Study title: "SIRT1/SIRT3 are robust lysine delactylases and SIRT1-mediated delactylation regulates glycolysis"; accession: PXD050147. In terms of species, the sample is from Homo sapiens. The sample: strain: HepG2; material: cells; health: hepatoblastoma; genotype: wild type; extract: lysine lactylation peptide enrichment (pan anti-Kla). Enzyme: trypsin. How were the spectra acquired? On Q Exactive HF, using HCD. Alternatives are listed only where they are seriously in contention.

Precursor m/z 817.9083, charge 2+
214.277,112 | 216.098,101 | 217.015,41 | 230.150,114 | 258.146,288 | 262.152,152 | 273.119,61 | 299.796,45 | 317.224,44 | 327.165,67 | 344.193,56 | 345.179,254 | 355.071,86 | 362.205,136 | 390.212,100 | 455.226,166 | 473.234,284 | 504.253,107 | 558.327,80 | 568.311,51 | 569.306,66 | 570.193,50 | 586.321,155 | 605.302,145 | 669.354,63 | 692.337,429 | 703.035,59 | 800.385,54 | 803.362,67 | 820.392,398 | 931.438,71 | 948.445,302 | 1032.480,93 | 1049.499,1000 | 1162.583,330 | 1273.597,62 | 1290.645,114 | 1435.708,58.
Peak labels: 1049.499 y9, 692.337 y6, 820.392 y7, 1162.583 y10, 948.445 y8, 258.146 b2, 473.234 b4, 345.179 b3, 455.226 b4-H2O, 586.321 b5, 262.152 y2, 605.302 y5, 1290.645 y11, 230.150 a2, 504.253 y4, 216.098 int SQ, 390.212 y3, 1032.480 y9-NH3, 558.327 a5, 327.165 b3-H2O, 803.362 y7-NH3, 669.354 b6-H2O, 273.119 int GSQ, 568.311 b5-H2O
Best match: K(+72.02)GSQITQQSTNQSR
Certainty: fairly high, 90%
Calculated mass: 1633.8020 Da
Intensity explained: 84%
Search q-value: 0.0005
Precursor neutral mass: 1633.802 Da